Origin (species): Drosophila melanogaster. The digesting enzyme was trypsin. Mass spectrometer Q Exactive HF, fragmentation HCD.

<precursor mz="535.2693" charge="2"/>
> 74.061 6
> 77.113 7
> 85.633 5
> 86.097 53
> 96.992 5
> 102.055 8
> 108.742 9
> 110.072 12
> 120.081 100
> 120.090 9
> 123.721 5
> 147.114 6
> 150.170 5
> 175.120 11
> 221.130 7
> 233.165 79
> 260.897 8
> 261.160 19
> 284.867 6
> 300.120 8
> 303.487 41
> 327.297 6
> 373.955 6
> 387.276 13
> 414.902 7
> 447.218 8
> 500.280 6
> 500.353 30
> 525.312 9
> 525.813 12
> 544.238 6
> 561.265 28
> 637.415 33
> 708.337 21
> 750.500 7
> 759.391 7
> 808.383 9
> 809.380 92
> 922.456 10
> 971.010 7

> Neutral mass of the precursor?
By the relation M = (m/z − 1.00728) × 2, M is 1068.524 Da.

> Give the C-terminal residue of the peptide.
It is lysine (K).

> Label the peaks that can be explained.
120.081: immonium F, 809.380: y7, 233.165: a2, 86.097: immonium L/I, 561.265: y5, 708.337: y6, 261.160: b2, 922.456: y8, 102.055: immonium E, 447.218: y4, 544.238: y5-NH3, 74.061: immonium T, 147.114: y1

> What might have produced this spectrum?
* FLTFNNGEK (0.99)

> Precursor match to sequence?
Against the calculated m/z of 535.2693, the error is 0.0 ppm.